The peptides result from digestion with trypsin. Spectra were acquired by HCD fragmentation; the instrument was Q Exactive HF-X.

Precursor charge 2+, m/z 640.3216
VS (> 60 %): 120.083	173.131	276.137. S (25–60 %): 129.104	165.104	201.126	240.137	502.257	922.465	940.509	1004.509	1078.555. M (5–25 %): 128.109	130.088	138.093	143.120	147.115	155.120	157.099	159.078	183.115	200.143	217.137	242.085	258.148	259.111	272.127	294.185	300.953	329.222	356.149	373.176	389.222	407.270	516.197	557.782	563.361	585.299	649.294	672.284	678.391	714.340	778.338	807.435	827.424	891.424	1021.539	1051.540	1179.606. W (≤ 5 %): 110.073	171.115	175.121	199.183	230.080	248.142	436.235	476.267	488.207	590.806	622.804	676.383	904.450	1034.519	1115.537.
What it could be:
#1 FQLLEM(+15.99)PEEK - 99%
Calculated mass: 1278.6166 Da
Mass error: +9.4 ppm
Matched intensity: 44%
Order taken from the database: F1-Q2, P7-E9
Fragment annotation:
- imm. F, 120.083
- y1-H2O, 129.104
- y1-NH3, 130.088
- y1, 147.115
- a2, 248.142
- y2-H2O, 258.148
- b2-NH3, 259.111
- b2, 276.137
- internal PEE, 356.149
- b3, 389.222
- y4, 502.257
- y9-H2O²⁺, 557.782
- y5, 649.294
- y6-CH4SO, 714.340
- y6, 778.338
- y7-CH4SO, 827.424
- y7, 891.424
- y8-CH4SO, 940.509
- y8, 1004.509
- y9-NH3, 1115.537